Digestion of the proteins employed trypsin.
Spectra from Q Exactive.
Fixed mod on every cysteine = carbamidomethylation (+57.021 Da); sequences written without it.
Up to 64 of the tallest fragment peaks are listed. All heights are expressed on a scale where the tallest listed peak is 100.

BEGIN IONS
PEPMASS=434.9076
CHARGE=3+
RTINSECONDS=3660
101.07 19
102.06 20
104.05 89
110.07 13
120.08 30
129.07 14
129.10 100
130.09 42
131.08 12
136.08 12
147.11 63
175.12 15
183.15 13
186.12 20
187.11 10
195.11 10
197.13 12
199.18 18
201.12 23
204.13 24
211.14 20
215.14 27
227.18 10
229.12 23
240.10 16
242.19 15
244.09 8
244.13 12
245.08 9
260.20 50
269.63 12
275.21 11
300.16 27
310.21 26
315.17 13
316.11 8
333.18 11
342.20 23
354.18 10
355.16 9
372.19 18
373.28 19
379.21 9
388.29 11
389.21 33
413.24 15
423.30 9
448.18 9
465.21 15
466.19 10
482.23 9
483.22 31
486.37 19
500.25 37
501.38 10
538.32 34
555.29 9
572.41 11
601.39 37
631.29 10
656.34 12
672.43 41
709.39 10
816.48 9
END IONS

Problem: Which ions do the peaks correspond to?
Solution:
147.11: y1 +K
260.20: y2 +L
373.28: y3 +I
486.37: y4 +L
601.39: y5 +D
672.43: y6 +A
244.13: b2 +KD
372.19: b3 +Q
500.25: b4 +Q
631.29: b5 +M
129.10: y1-H2O
130.09: y1-NH3
242.19: y2-H2O
354.18: b3-H2O
355.16: b3-NH3
482.23: b4-H2O
483.22: b4-NH3
300.16: internal ADL
342.20: internal DLI
413.24: internal ADLI
101.07: Q immonium
104.05: M immonium

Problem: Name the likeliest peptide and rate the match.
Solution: KDQQMADLILK, 99%
Likely co-fragmented peptide: LEQLDEALLKK/3 at m/z 433.92, with y2 275.21, y3 388.29, y4 501.38, y5 572.41, y7 816.48